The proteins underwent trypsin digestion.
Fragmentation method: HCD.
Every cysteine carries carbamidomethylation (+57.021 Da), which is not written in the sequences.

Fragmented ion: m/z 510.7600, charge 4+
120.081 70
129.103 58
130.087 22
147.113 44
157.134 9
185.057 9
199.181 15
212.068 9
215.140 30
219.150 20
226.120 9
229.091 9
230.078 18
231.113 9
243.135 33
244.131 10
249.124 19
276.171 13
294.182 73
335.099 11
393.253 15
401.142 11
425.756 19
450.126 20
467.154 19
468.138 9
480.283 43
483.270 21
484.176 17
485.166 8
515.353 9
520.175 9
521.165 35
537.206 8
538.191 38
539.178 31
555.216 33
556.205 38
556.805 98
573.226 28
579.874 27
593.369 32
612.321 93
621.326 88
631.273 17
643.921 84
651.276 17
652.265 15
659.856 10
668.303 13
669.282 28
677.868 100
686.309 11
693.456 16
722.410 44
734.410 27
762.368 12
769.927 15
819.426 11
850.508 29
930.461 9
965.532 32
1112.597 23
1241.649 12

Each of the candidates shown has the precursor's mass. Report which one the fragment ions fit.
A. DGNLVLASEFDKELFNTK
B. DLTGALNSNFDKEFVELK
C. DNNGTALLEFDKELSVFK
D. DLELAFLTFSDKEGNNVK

DNNGTALLEFDKELSVFK (C).

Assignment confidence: 0.90
Fragment annotation: 120.081 imm F; 129.103 y1-H2O; 130.087 y1-NH3; 147.113 y1; 212.068 b2-H2O; 215.140 int. LE-CO; 230.078 b2; 243.135 int. LE; 244.131 int. DK; 276.171 y2-H2O; 294.182 y2; 393.253 y3; 401.142 b4; 425.756 y7++; 480.283 y4; 483.270 y8++; 484.176 b5-H2O; 485.166 b5-NH3; 555.216 b6-H2O; 556.205 b6-NH3; 556.805 y9++; 573.226 b6; 593.369 y5; 612.321 y10-H2O++; 621.326 y10++; 668.303 b7-H2O; 669.282 b7-NH3; 677.868 y11++; 686.309 b7; 722.410 y6; 734.410 y12++; 769.927 y13++; 850.508 y7; 965.532 y8; 1112.597 y9; 1241.649 y10